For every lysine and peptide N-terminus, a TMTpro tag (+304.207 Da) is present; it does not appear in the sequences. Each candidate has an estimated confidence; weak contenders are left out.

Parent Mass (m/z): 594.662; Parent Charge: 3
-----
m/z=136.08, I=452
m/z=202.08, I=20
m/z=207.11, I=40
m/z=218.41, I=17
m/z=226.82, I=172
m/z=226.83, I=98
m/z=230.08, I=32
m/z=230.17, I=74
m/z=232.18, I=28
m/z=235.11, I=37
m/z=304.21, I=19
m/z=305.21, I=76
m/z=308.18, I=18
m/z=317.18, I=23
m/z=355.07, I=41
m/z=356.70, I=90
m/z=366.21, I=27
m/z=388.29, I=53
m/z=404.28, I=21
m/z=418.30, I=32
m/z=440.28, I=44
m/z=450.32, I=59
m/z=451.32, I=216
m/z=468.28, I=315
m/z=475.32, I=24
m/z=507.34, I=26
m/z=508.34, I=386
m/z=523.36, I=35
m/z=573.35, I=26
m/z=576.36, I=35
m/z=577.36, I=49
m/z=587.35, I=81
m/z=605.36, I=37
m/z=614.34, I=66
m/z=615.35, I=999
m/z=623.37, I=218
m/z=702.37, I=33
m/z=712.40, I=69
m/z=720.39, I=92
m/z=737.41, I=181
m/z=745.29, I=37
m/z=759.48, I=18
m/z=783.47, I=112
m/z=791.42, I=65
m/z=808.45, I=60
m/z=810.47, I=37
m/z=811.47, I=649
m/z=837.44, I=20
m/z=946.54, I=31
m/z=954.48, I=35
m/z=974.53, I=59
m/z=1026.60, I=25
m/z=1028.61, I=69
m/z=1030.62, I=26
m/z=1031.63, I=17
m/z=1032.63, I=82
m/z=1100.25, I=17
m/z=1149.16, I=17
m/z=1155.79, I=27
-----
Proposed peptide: YFPVYANDGK
Confidence: firm
Molecular formula: C72[13C]14H126N14[15N]4O22
Theoretical neutral mass: 1780.9645 Da
Explained intensity: 75%
Backbone bonds with an ion: 9 of 9
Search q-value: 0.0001
Neutral mass: 1780.964 Da
Labelled peaks: {"136.08": "Y immonium", "202.08": "internal ND-CO", "207.11": "internal YA-CO", "230.08": "internal ND", "235.11": "internal YA", "305.21": "tag ion", "440.28": "a1", "451.32": "y1", "468.28": "b1", "508.34": "y2", "587.35": "a2", "605.36": "y3-H2O", "615.35": "b2", "623.37": "y3", "712.40": "b3", "720.39": "y4-NH3", "737.41": "y4", "783.47": "a4", "791.42": "y5-NH3", "808.45": "y5", "811.47": "b4", "946.54": "a5", "954.48": "y6-NH3", "974.53": "b5"}

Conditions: Proteolytic enzyme: trypsin. Data acquired on Orbitrap Fusion Lumos.